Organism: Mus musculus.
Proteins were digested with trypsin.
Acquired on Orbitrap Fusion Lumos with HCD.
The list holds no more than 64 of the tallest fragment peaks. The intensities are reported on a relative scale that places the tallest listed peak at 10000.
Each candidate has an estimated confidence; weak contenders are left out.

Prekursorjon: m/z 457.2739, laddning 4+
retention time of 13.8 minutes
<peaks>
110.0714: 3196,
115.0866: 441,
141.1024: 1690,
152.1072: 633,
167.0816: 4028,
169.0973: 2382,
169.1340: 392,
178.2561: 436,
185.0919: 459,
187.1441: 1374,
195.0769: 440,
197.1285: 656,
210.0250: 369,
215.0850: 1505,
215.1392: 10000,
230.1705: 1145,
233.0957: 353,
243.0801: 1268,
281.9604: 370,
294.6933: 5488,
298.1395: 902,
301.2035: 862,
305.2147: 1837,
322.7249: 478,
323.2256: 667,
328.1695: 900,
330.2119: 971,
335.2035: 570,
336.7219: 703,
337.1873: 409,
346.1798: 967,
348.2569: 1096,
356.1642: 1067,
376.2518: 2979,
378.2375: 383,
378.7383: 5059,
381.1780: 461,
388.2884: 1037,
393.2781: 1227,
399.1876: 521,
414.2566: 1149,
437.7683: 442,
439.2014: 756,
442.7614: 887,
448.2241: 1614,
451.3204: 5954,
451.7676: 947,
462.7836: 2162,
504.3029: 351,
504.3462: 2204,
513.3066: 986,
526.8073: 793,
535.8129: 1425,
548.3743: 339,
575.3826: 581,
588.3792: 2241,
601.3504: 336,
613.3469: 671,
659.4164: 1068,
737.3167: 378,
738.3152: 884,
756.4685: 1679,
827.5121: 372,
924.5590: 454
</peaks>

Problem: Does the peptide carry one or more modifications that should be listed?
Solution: Yes, the following: a TMTpro tag on K2 and a TMTpro tag on K12.

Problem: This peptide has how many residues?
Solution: Length: 12 residues.

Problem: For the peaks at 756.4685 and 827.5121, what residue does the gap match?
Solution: Gap 71.0436: alanine (A), residue mass 71.0371.

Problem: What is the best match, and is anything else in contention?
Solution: AK(+304.21)PAETPAPAHK(+304.21)
Est. probability: 99%

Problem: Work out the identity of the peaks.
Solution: immonium H = 110.0714; PA-CO internal = 141.1024; PA internal = 169.0973; y2++ = 294.6933; PAE internal = 298.1395; b3++ = 301.2035; tag ion = 305.2147; y3++ = 330.2119; b4++ = 336.7219; PAPA internal = 337.1873; y4++ = 378.7383; PAET internal = 399.1876; y5++ = 414.2566; b6-H2O++ = 442.7614; y1+ = 451.3204; b6++ = 451.7676; y6++ = 462.7836; y7-H2O++ = 504.3029; b2+ = 504.3462; y7++ = 513.3066; b8-H2O++ = 526.8073; b8++ = 535.8129; y2+ = 588.3792; y9++ = 613.3469; y3+ = 659.4164; y4+ = 756.4685; y5+ = 827.5121; y6+ = 924.5590

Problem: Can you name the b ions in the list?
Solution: b2, b3, b4, b6 and b8.